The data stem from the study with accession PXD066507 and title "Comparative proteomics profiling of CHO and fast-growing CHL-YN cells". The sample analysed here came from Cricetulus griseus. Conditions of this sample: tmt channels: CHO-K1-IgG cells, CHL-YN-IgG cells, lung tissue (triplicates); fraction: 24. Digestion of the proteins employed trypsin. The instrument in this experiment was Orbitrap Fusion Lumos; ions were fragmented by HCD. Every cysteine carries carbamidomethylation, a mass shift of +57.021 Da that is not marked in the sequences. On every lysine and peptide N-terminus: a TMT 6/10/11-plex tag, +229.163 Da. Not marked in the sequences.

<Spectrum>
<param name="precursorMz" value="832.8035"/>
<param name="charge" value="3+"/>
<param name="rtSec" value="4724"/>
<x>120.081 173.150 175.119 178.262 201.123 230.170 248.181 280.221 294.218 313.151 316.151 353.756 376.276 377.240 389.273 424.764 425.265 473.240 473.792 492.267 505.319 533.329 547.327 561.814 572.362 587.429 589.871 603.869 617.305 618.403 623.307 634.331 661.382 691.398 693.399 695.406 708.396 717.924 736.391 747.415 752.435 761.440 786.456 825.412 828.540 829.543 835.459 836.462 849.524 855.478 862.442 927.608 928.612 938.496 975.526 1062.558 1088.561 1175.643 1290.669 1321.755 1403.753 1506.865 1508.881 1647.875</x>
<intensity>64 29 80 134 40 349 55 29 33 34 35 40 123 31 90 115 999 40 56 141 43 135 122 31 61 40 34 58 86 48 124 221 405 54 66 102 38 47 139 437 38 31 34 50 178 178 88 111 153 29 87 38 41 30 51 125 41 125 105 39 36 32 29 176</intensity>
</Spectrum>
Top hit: KFDPFLDLSLDIPSQFR
Estimated probability: 99%
Formula: C112[13C]8H184N24[15N]2O31; Calculated monoisotopic mass: 2495.3830 Da; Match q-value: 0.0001; Order not fixed by the main ion series: F2-D3, P13-F16
Identified fragments:
175.119: y1
634.331: y5
747.415: y6
862.442: y7
975.526: y8
1062.558: y9
1175.643: y10
1290.669: y11
1403.753: y12
1647.875: y14
587.429: b1
294.218: b1++
849.524: b3
425.265: b3++
473.792: b4++
547.327: b5++
603.869: b6++
1321.755: b7
661.382: b7++
717.924: b8++
761.440: b9++
617.305: y5-NH3
752.435: b9-H2O++
201.123: internal LS
313.151: internal PSQ
316.151: internal DLS
473.240: internal DPFL
120.081: immonium F
230.170: whole tag